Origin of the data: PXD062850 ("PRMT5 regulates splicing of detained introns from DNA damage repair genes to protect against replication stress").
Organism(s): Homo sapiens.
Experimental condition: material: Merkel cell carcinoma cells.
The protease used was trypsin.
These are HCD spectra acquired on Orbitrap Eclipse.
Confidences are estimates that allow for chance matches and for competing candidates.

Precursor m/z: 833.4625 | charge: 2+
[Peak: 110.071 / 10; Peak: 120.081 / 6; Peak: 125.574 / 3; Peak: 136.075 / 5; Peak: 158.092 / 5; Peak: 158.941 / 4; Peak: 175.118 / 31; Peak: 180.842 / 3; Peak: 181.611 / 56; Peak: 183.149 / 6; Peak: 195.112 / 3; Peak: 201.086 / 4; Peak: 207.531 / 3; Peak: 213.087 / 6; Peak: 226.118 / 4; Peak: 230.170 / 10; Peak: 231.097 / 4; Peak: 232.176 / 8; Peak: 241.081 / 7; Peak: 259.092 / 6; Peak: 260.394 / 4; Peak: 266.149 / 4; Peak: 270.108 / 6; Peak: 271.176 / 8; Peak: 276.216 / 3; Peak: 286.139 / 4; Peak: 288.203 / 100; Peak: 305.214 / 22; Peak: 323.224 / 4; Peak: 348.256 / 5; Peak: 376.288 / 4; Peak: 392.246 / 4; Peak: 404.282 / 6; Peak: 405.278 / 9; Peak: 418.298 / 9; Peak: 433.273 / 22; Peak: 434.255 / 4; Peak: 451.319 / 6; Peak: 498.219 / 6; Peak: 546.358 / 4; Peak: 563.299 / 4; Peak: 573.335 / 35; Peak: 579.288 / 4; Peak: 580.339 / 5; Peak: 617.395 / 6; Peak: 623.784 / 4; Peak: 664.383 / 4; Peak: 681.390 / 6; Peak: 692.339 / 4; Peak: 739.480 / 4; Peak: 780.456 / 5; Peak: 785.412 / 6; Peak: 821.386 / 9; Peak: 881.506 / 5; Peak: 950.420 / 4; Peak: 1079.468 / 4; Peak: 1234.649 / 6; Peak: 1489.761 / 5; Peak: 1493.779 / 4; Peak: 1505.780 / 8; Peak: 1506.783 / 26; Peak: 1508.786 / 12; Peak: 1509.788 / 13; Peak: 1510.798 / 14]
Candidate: [TMTpro]-QFTVTPDGIDLR, probability 99%
PTMs: a TMTpro tag on the N-terminus; Mass error: +2.8 ppm; Bond coverage: 8 of 11; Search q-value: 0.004; Protein's organism: Homo sapiens; Precursor neutral mass: 1664.910 Da; Cleavage: one end was not made by the enzyme
Fragment matches: imm(F) = 120.08, y1-NH3 = 158.09, y1 = 175.12, internal-PDG = 270.11, y2-NH3 = 271.18, internal-DGI = 286.14, y2 = 288.20, whole tag = 305.21, a1 = 405.28, b1 = 433.27, internal-PDGID = 498.22, y5 = 573.34, b2 = 580.34, b3 = 681.39, b4 = 780.46, y7 = 785.41, b5 = 881.51